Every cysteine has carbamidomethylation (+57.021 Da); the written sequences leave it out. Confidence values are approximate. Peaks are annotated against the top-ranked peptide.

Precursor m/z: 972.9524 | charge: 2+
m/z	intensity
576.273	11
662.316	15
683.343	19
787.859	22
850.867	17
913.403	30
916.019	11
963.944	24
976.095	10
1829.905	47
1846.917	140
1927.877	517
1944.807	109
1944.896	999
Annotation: b5 at 662.316; y5 at 683.343; y12^2 at 787.859; y7 at 913.403; precursor-H2O^2 at 963.944; precursor at 1944.896
Rank 1: QLEYQQLEDDKLS[+79.9663]QK
Conf.: strong, 90%
Mods: phosphorylation on S13 | Theoretical neutral mass: 1943.8878 Da | Backbone bonds with an ion: 4 of 14 | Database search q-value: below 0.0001 | Taxon: Homo sapiens | Observed mass: 1943.890 Da | Residues whose order the peaks leave open: Q1-E3, Y4-Q5, Q6-E8, K11-K15

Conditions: The material is from Homo sapiens. Sample conditions: strain: HEK293T; material: cell lysate; extract: TiO2 phosphopeptide enrichment. The proteins underwent trypsin digestion.